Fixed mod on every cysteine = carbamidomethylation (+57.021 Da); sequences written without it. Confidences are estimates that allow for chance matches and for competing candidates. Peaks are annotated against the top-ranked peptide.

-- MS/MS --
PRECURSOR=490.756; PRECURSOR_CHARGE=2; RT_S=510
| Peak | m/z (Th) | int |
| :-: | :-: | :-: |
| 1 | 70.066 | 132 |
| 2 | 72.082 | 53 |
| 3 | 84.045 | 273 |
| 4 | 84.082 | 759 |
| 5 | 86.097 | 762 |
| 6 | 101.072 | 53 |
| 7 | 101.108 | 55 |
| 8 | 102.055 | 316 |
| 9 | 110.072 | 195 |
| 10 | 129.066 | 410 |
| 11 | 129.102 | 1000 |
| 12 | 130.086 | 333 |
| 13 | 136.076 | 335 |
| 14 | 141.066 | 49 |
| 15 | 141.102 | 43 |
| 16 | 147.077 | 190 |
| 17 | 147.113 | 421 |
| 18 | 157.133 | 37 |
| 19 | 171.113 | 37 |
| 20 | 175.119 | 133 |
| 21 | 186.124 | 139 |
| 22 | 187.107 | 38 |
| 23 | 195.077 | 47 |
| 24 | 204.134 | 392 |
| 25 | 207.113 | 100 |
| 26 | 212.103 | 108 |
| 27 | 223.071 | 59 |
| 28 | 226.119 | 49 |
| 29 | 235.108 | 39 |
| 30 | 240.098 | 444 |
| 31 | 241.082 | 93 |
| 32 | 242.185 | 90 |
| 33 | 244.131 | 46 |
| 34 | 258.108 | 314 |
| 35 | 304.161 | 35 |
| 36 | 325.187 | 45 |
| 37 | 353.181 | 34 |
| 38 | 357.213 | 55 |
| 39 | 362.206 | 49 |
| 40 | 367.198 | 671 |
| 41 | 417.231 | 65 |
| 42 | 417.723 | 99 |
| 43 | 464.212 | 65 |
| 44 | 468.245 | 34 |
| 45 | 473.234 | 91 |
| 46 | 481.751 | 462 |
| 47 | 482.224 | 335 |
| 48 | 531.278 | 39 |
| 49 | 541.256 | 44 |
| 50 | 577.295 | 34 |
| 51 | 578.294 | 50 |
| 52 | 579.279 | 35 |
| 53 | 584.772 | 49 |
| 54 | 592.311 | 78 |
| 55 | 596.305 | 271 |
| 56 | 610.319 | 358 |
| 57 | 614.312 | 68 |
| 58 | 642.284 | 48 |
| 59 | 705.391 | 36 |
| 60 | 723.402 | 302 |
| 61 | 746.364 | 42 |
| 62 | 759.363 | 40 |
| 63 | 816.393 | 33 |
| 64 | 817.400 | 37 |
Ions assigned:
ion	m/z
y1	147.11
y2	204.13
y3	367.20
y4	482.22
y5	610.32
y6	723.40
y6++	362.21
b2	258.11
b5	614.31
y1-H2O	129.10
y1-NH3	130.09
y2-H2O	186.12
y2-NH3	187.11
y4-H2O	464.21
y5-H2O	592.31
y6-H2O	705.39
y7-H2O++	417.23
y7-NH3++	417.72
b2-H2O	240.10
b2-NH3	241.08
b3-H2O	353.18
b5-H2O	596.31
b6-H2O	759.36
b7-H2O	816.39
a1	102.06
parent-H2O++	481.75
internal IK	242.19
internal KD	244.13
internal IKD	357.21
E-H2O immonium	84.05
K-NH3 immonium	84.08
L/I immonium	86.10
Q immonium	101.07
K immonium	101.11
Y immonium	136.08
Best candidate: EQIKDYGK
Chance of being right: 99%
Mods: none
Calculated mass: 979.4975 Da
Share of listed intensity explained: 80%
Cleavages seen: 6 of 7
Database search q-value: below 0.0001
From protein: ATP synthase subunit alpha (atpA, Q1CWT2)
Position in protein: 14-21
Observed mass: 979.497 Da
Order taken from the database: E1-Q2

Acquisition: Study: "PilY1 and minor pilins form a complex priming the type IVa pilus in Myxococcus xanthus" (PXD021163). The sample was sourced from Myxococcus xanthus DK 1622. The sample: strain: DK1622 derivative. Digestion was done with trypsin. Measured on Q Exactive.